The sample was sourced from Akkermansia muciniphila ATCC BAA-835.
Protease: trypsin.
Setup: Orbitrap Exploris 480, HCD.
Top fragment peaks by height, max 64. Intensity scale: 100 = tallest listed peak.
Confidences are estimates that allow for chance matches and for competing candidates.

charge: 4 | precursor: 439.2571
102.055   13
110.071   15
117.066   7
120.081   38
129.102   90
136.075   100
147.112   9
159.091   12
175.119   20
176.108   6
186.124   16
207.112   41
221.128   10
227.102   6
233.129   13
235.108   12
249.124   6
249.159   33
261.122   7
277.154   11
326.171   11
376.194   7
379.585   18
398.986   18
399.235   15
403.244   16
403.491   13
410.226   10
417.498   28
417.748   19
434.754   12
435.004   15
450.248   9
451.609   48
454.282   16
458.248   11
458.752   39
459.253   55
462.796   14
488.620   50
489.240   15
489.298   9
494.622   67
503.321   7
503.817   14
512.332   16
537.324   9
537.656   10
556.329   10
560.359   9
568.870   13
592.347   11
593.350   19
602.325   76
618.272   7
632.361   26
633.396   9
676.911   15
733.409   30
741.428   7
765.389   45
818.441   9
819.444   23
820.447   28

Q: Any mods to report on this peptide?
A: The answer is no.

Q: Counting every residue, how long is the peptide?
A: 15 residues in total.

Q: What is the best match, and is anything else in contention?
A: SGKESELVLRVPQRR - secure, 99%

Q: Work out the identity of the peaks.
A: 494.622 (y12(3+)); 451.609 (y11(3+)); 417.498 (y14(4+)); 175.119 (y1); 417.748 (y14(4+) M+1); 379.585 (y9(3+)); 454.282 (y7-NH3(2+)); 512.332 (y8(2+)); 403.244 (y13(4+)); 489.240 (b5); 435.004 (prec-NH3(4+)); 676.911 (y11(2+)); 503.817 (y8-NH3(2+)); 462.796 (y7(2+)); 568.870 (y9(2+)); 102.055 (imm. E); 403.491 (y13(4+) M+1); 434.754 (prec-H2O(4+)); 537.656 (y13(3+) M+1); 556.329 (y4); 560.359 (y9-NH3(2+)); 537.324 (y13(3+)); 633.396 (y10(2+)); 618.272 (b6); 117.066 (a2); 741.428 (y12(2+))